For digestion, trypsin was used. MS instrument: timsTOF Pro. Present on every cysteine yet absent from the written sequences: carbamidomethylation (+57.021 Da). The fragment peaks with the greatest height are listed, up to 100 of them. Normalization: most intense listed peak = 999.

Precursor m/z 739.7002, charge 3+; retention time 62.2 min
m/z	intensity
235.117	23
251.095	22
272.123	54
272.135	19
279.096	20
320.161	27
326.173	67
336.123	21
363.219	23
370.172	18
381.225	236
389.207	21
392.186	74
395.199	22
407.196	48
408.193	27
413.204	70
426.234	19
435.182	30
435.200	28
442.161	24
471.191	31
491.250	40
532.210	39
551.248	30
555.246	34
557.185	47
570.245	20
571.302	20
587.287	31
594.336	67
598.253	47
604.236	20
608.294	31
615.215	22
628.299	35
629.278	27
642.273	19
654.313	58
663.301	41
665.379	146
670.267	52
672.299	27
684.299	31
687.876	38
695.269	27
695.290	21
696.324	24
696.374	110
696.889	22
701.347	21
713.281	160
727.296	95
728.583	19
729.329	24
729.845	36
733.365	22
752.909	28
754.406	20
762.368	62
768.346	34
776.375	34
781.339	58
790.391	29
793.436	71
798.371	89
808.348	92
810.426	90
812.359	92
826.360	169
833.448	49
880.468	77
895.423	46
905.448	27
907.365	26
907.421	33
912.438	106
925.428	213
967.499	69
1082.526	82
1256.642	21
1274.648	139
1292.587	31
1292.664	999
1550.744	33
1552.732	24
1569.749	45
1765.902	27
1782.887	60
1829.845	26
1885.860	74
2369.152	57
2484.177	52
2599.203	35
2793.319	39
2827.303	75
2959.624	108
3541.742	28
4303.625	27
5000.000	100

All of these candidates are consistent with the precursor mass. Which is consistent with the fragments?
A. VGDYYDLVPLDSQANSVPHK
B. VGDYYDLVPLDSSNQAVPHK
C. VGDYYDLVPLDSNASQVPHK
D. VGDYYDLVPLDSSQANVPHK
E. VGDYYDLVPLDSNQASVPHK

D. Matches among the b and y ions: 15 for A, 16 for B, 15 for C, 19 for D and 15 for E.

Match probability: 0.99
Peak labels: b3 = 272.12, internal DY = 279.10, internal PLD = 326.17, y3 = 381.23, internal YDL = 392.19, a4 = 407.20, internal PLDS = 413.20, b4 = 435.18, internal DYY = 442.16, internal YDLV = 491.25, internal YYDL = 555.25, internal DYYD = 557.19, y5 = 594.34, b5 = 598.25, internal PLDSSQ = 628.30, y6 = 665.38, b6-H2O = 695.27, y13^2+ = 696.37, b6 = 713.28, y14^2+ = 752.91, y7 = 793.44, a7 = 798.37, b7-H2O = 808.35, y15^2+ = 810.43, b7 = 826.36, y8 = 880.47, b8-H2O = 907.42, b8 = 925.43, y9 = 967.50, y10 = 1082.53, y12-H2O = 1274.65, y12 = 1292.66, b14 = 1552.73, y16-NH3 = 1765.90, y16 = 1782.89